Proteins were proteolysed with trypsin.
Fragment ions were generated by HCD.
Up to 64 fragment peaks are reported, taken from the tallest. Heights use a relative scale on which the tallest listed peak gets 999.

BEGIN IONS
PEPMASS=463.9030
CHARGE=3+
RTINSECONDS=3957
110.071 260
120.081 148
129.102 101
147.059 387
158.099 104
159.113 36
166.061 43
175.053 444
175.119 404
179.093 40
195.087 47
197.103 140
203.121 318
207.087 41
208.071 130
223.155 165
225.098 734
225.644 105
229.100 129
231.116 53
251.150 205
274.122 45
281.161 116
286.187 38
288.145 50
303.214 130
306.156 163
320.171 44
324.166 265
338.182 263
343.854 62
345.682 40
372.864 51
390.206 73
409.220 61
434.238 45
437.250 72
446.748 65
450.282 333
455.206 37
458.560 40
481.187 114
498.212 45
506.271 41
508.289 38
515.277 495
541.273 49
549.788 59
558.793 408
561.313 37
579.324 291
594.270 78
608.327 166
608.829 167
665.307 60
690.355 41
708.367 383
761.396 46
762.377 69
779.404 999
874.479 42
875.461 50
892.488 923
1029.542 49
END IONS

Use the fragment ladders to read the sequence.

Taking the precursor at m/z 463.9030 with its charge of 3+, we get a neutral mass of 1388.687 Da.

The y-ion series, read from the C-terminus, with a start of 19.018 (water plus a proton):
y1 175.119: +156.101 = R
y2 303.214: +128.095 = K
y3 450.282: +147.068 = F
y4 579.324: +129.042 = E
y5 708.367: +129.043 = E
y6 779.404: +71.037 = A
y7 892.488: +113.084 = L/I
y8 1029.542: +137.054 = H
Mass difference, last y ion to MH+: 360.15 = a gap of unknown composition

b series read N-terminus first; origin at a proton (1.007):
b 175.053: +174.046 = possibly S + S
b 274.122: +99.069 = V
b 498.212: +224.090 = maybe H + S; order not shown

The complement of y 1029.542 lies 87.04 from b 274.122: S

These steps get as far as {174.046}VSHLAEEFKR, leaving the gaps open. Read L as L or I.

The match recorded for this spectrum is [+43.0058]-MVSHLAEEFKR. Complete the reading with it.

- [+43.0058]-M: calculated 174.046, observed 174.046
The peptide's calculated mass is 1388.687 Da.

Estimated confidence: 0.99
Labelled peaks: {"110.071": "H immonium", "120.081": "F immonium", "147.059": "a1", "175.053": "b1", "175.119": "y1", "197.103": "int SH-CO", "207.087": "int SH-H2O", "223.155": "int HL-CO", "225.098": "int SH", "225.644": "y3++", "251.150": "int HL", "274.122": "b2", "281.161": "y4-H2O++", "286.187": "y2-NH3", "303.214": "y2", "306.156": "b5++", "320.171": "int SHL-H2O", "324.166": "int VSH", "338.182": "int SHL", "343.854": "y8+++", "345.682": "y5-H2O++", "372.864": "y9+++", "390.206": "y6++", "409.220": "int SHLA", "437.250": "int VSHL", "446.748": "y7++", "450.282": "y3", "498.212": "b4", "506.271": "y8-H2O++", "515.277": "y8++", "549.788": "y9-H2O++", "558.793": "y9++", "561.313": "y4-H2O", "579.324": "y4", "608.327": "y10++", "608.829": "y10++ isotope", "690.355": "y5-H2O", "708.367": "y5", "761.396": "y6-H2O", "762.377": "y6-NH3", "779.404": "y6", "874.479": "y7-H2O", "875.461": "y7-NH3", "892.488": "y7", "1029.542": "y8"}